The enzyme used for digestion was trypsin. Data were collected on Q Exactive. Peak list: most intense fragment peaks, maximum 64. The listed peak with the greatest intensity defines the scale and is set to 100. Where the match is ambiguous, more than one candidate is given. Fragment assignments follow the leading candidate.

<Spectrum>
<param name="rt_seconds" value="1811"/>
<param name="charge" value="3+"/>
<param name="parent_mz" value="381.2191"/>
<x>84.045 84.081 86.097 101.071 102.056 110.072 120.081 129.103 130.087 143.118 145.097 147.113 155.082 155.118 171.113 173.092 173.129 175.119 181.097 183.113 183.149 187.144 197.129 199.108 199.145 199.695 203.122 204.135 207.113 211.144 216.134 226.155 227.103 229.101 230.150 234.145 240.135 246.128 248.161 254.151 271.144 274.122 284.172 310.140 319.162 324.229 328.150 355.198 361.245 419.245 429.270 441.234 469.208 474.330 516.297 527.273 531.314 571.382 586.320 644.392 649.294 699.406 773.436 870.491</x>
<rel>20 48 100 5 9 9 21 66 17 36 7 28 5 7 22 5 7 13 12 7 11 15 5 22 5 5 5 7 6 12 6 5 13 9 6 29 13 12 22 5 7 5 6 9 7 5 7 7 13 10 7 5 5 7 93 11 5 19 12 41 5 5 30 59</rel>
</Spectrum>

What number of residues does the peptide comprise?
10 residues long.

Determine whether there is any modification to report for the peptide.
No.

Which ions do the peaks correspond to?
y1 175.119 | y3 419.245 | y4 516.297 | y5 644.392 | y6 773.436 | y7 870.491 | b2 171.113 | b3-H2O 254.151 | a2 143.118 | int(TPE-H2O) 310.140 | int(TPE) 328.150 | int(PEK) 355.198 | int(LTPE) 441.234 | E-H2O immonium 84.045 | K-NH3 immonium 84.081 | L/I immonium 86.097 | E immonium 102.056

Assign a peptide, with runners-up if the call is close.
{"GLTPEKPMIR": "near certain"}

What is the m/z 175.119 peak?
Peak at m/z 175.119, assigned y1: the last residue (R), charge 1+.

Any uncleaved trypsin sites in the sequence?
No site was missed.

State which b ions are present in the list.
b2.